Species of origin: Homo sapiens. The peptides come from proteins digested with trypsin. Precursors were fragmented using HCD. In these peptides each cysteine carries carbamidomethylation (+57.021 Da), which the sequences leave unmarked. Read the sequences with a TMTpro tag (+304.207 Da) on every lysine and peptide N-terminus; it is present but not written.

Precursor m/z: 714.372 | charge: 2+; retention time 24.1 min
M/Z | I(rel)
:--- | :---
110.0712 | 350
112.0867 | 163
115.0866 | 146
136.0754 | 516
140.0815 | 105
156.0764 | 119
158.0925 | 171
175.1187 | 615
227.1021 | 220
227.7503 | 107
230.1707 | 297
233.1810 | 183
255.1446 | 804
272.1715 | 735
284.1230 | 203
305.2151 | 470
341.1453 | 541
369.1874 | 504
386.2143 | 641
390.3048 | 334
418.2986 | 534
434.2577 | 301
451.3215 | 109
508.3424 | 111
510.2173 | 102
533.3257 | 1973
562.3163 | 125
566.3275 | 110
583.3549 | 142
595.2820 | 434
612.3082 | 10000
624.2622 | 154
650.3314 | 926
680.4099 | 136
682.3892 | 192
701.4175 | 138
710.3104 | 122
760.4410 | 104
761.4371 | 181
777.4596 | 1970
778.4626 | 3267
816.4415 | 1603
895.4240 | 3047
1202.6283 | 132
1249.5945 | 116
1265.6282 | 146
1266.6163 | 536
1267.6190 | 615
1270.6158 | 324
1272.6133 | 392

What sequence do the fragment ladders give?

For the precursor at m/z 714.372 in charge state 2+, the neutral mass is 1426.729 Da.

The y ladder begins at 19.018 (water plus a proton) and is read from the C-terminus:
y1 175.1187: +156.1009 = R
y2 272.1715: +97.0528 = P
y3 386.2143: +114.0428 = N
y5 612.3082: +226.0939 = a mass that would fit E + P
y? 895.4240: +283.1158 = a mass that would fit P + W
Whole peptide (MH+) minus the last y ion: 532.31 = a mass that would fit D + L/I, or E + V, or M + P, or N + N, after taking off the terminal +304.21

b series, read from the N-terminus, beginning at a proton (1.007):
b1 418.2986: +417.2913 = L/I with the terminal +304.21
b2 533.3257: +115.0271 = D
b4 701.4175: +168.0918 = a mass that would fit A + P
b5 816.4415: +115.0240 = D

So far the sequence reads LD[168.0918]D[226.0939]NPR, with masses in place of the unread parts. Any L could be I.

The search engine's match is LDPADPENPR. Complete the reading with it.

Gap 168.0918 -> PA (168.090)
Gap 226.0939 -> PE (226.095)
The whole peptide comes to 1426.738 Da, against 1426.729 measured.

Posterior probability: 99%
Matched peaks:
- y(1), 175.12
- y(2), 272.17
- y(3), 386.21
- y(5), 612.31
- y(8), 895.42
- b(1), 418.30
- b(2), 533.33
- b(4), 701.42
- b(5), 816.44
- y(1)-NH3, 158.09
- y(2)-NH3, 255.14
- y(3)-NH3, 369.19
- y(5)-NH3, 595.28
- y(6)-NH3, 710.31
- a(1), 390.30
- internal PE, 227.10
- internal DPA, 284.12
- internal PEN, 341.15
- internal PADPE, 510.22
- internal PADPEN, 624.26
- immonium R-NH3, 112.09
- tag ion, 305.22